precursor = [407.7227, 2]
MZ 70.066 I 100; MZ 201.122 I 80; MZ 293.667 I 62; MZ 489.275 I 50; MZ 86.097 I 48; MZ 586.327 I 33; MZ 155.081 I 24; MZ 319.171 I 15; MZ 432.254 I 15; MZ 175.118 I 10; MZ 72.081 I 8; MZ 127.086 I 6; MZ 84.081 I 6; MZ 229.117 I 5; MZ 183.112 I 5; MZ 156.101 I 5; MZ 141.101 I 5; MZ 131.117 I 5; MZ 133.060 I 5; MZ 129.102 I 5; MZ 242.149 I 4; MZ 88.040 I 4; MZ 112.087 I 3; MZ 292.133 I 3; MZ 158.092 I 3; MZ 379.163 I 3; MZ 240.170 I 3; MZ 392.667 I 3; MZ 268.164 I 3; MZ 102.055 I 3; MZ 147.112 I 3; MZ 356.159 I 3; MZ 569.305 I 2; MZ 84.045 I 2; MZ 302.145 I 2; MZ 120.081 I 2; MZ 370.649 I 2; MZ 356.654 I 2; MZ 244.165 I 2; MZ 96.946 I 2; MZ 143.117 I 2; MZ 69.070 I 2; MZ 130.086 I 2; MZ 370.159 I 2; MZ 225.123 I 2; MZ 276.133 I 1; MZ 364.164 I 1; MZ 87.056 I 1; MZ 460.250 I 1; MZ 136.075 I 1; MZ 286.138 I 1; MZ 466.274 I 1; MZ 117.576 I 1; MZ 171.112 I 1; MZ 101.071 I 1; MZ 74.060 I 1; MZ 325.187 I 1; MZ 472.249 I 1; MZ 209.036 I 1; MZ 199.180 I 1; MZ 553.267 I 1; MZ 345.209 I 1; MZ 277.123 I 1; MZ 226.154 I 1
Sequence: DIPGIGSR (99%)
Calculated monoisotopic mass: 813.4345 Da
Precursor mass error: -4.4 ppm
Matched intensity: 82%
Bonds covered: 5 of 7
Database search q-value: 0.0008
Protein: Uncharacterized protein (NITMOv2_0737, A0A0K2G889)
Location: 48-55
Marked peaks: Imm-P = 70.066 | Imm-L/I = 86.097 | a1 = 88.040 | Imm-R-NH3 = 112.087 | int. PG-CO = 127.086 | int. GI-CO = 143.117 | int. PG = 155.081 | y1-NH3 = 158.092 | int. GI = 171.112 | y1 = 175.118 | a2 = 201.122 | b2 = 229.117 | int. IPG = 268.164 | y6²⁺ = 293.667 | y3-NH3 = 302.145 | y3 = 319.171 | int. PGIG = 325.187 | y4 = 432.254 | y5-NH3 = 472.249 | y5 = 489.275 | y6-NH3 = 569.305 | y6 = 586.327

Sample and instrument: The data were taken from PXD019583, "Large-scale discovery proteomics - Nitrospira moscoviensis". The biological source of the sample is Nitrospira moscoviensis. Conditions of this sample: run type: fraction series; strain: M-1; genome: NZ_CP011801.1; material: cells; medium: NOB mineral salts medium with nitrite; setting: membrane bioreactor, steady state; extract: soluble protein fraction, high pH reversed-phase fractionated; fraction: high pH fraction 2. Enzyme used for proteolysis: trypsin. The mass spectrometer used for acquisition was Q Exactive.